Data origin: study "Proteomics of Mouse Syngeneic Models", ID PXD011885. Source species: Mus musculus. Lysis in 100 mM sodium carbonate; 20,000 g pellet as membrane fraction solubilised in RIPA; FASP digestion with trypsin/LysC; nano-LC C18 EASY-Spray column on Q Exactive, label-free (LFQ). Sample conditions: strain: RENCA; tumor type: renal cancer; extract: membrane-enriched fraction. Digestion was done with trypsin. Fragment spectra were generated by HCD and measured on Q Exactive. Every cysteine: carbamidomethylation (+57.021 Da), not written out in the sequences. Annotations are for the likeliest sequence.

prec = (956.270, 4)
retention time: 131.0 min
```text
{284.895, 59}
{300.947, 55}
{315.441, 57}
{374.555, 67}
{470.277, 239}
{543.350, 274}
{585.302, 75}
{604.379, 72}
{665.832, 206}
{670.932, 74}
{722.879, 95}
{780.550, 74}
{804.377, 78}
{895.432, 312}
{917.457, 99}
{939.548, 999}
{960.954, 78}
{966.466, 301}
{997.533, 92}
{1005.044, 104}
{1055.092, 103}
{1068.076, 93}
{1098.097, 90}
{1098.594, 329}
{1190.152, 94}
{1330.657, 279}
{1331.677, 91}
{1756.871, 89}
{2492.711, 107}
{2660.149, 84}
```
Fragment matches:
y9 2+ 470.277
y5 543.350
b7 804.377
b8 917.457
y9 939.548
y19 2+ 1005.044
y21 2+ 1098.097
y23 2+ 1190.152
b12 1330.657
Matches:
  VLMTCQALGEQVIALSVGNRPSLSNPFPAVEPTVVK, 60%
  something else, 40%